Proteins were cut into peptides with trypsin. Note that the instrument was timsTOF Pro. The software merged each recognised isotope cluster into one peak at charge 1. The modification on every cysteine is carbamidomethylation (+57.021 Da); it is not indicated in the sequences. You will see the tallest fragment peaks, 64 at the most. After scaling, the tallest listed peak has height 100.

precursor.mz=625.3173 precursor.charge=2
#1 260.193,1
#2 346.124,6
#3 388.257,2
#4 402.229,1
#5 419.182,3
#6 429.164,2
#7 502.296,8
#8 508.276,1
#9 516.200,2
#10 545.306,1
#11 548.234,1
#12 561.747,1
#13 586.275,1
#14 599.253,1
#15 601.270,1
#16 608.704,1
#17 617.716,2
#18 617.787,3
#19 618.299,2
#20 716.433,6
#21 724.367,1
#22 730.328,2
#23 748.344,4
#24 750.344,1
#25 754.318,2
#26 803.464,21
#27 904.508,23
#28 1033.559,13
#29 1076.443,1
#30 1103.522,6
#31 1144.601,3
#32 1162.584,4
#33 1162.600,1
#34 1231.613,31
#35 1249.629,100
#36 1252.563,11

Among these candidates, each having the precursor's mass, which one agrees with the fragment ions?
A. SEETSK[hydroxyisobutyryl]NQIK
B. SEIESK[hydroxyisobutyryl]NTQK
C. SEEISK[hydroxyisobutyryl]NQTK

(A)
Matched fragment ions of the b and y series: 12 for A, 3 for B and 5 for C.

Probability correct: 90%
Fragment annotation:
| m/z | ion |
|---|---|
| 260.193 | y2 |
| 346.124 | b3 |
| 388.257 | y3 |
| 402.229 | y6²⁺ |
| 429.164 | b4-H2O |
| 502.296 | y4 |
| 508.276 | y8-H2O²⁺ |
| 516.200 | b5-H2O |
| 716.433 | y5 |
| 730.328 | b6-H2O |
| 748.344 | b6 |
| 803.464 | y6 |
| 904.508 | y7 |
| 1033.559 | y8 |
| 1103.522 | b9 |
| 1144.601 | y9-H2O |
| 1162.600 | y9 |
| 1249.629 | parent |